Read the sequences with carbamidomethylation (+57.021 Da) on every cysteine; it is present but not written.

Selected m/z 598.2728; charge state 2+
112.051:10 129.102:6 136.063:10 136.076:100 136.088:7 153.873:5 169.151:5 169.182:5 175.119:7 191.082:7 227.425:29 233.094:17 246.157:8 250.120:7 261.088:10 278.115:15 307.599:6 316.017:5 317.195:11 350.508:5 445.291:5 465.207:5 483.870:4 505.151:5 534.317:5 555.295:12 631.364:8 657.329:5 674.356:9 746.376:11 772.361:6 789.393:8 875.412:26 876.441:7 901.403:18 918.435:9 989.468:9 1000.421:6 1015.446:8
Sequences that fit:
- YNEDDAK[Carbamyl]AAR | 0.45
- another sequence or form | 0.55
Precursor neutral mass: 1194.531 Da
Peak identities:
112.051 10 n/a
129.102 6 n/a
136.063 10 n/a
136.076 100 imm Y
136.088 7 n/a
153.873 5 n/a
169.151 5 n/a
169.182 5 n/a
175.119 7 y1
191.082 7 n/a
227.425 29 n/a
233.094 17 n/a
246.157 8 y2
250.120 7 a2
261.088 10 b2-17
278.115 15 b2
307.599 6 n/a
316.017 5 n/a
317.195 11 y3
350.508 5 n/a
445.291 5 n/a
465.207 5 n/a
483.870 4 n/a
505.151 5 n/a
534.317 5 n/a
555.295 12 n/a
631.364 8 n/a
657.329 5 y6-17
674.356 9 y6
746.376 11 n/a
772.361 6 y7-17
789.393 8 y7
875.412 26 n/a
876.441 7 n/a
901.403 18 y8-17
918.435 9 y8
989.468 9 n/a
1000.421 6 n/a
1015.446 8 y9-17

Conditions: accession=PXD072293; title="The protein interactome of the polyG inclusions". Sample from Homo sapiens. The study identifies proteins associated with polyG intranuclear inclusions, relevant to neuronal intranuclear inclusion disease. HEK293T cells expressing nuclear-localized polyG–EGFP were lysed and the inclusions were purified by differential centrifugation and high-salt and sarcosyl washes, then analysed by proteomics. Conditions of this sample: strain: HEK293T; material: cells; genotype: nuclear polyG-EGFP overexpression; treatment: transfection with polyG-EGFP plasmid; time: 48 hours post transfection; extract: purified sarcosyl-insoluble inclusion fraction. Proteolytic enzyme: trypsin. Peptides were fragmented with HCD and the spectra were recorded on timsTOF Pro.